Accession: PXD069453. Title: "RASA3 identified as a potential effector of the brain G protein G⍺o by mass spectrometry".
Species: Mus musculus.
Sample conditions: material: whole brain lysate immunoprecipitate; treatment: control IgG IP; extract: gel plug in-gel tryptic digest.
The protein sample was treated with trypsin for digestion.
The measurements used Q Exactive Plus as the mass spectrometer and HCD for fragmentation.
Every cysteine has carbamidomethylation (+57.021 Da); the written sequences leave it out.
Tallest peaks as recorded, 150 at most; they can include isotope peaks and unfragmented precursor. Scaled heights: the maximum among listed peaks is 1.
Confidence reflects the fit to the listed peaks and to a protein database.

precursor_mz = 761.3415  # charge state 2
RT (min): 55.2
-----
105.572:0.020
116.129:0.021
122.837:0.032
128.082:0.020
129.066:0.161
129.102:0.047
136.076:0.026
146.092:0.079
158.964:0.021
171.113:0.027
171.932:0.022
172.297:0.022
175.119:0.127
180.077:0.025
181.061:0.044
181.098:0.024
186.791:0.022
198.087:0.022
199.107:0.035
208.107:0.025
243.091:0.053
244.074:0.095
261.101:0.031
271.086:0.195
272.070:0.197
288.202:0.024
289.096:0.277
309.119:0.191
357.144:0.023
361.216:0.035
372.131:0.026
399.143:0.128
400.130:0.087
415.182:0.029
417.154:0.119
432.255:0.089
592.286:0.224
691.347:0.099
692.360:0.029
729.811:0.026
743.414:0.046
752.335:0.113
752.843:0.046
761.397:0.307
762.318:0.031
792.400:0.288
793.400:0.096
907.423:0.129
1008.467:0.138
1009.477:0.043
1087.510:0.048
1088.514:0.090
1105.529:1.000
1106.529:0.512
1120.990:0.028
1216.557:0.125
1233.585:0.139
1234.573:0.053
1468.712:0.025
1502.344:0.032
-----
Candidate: QCQPTDTVCASVR
Posterior probability: 0.99
Runners-up: nothing close
Modifications: only the fixed ones; Chemical formula: C59H100N20O23S2; Mass error: -1.8 ppm; Matched intensity: 72%; Bond coverage: 10 of 12; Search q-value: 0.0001; Protein: Lymphocyte antigen 6H (Ly6h, Q9WUC3); Organism: Mus musculus; Observed mass: 1520.668 Da; Order not shown by the fragments: Q1-C2, S11-V12
Assignments:
* 175.12 = y(1)
* 361.22 = y(3)
* 432.26 = y(4)
* 592.29 = y(5)
* 691.35 = y(6)
* 792.40 = y(7)
* 907.42 = y(8)
* 1008.47 = y(9)
* 1105.53 = y(10)
* 1233.59 = y(11)
* 289.10 = b(2)
* 417.15 = b(3)
* 1087.51 = y(10)-H2O
* 1216.56 = y(11)-NH3
* 271.09 = b(2)-H2O
* 272.07 = b(2)-NH3
* 399.14 = b(3)-H2O
* 400.13 = b(3)-NH3
* 261.10 = a(2)
* 752.34 = p-H2O(2+)
* 171.11 = internal PT-CO
* 181.10 = internal PT-H2O
* 199.11 = internal PT
* 415.18 = internal PTDT
* 752.84 = p-H2O(2+) isotope
* 793.40 = y(7) isotope
* 1009.48 = y(9) isotope
* 1106.53 = y(10) isotope